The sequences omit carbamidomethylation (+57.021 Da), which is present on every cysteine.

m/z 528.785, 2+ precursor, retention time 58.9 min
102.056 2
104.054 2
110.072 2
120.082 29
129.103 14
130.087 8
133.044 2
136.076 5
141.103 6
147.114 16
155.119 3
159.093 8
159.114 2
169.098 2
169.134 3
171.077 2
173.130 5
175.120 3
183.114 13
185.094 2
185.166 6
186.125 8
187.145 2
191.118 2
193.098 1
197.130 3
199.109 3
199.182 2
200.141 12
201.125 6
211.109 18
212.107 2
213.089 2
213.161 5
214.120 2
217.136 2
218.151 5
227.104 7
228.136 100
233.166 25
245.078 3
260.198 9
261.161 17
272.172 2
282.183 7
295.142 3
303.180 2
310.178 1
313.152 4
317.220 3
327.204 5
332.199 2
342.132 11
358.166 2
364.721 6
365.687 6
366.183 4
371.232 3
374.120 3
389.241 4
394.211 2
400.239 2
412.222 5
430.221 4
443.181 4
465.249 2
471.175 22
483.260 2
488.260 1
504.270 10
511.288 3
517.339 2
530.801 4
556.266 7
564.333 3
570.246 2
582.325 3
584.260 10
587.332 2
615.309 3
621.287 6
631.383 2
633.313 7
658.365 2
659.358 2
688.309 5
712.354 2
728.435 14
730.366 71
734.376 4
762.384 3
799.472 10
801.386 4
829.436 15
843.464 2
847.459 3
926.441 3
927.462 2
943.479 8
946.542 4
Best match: INVPEDELK
Confidence: 99%
Lower-ranked matches: none found
Molecular formula: C46H77N11O17
Explained intensity: 55%
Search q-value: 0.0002
Taxon: Candida albicans
Observed mass: 1055.555 Da
Fragment assignments: 102.056 = imm. E | 129.103 = y1-H2O | 130.087 = y1-NH3 | 147.114 = y1 | 169.134 = VP-CO internal | 186.125 = NV-CO internal | 197.130 = VP internal | 199.109 = PE-CO internal | 200.141 = a2 | 211.109 = b2-NH3 | 214.120 = NV internal | 227.104 = PE internal | 228.136 = b2 | 245.078 = ED internal | 260.198 = y2 | 310.178 = b3-NH3 | 327.204 = b3 | 342.132 = PED internal | 365.687 = y6^2 | 371.232 = y3-H2O | 374.120 = EDE internal | 389.241 = y3 | 471.175 = PEDE internal | 504.270 = y4 | 584.260 = PEDEL internal | 633.313 = y5 | 712.354 = y6-H2O | 730.366 = y6 | 829.436 = y7 | 943.479 = y8

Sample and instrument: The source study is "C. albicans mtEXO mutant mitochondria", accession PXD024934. The origin of the sample is Candida albicans. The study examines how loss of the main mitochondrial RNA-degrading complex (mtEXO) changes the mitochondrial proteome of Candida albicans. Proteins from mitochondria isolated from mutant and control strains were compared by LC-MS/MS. The proteins underwent trypsin digestion. Recorded with HCD fragmentation (instrument: LTQ Orbitrap Elite).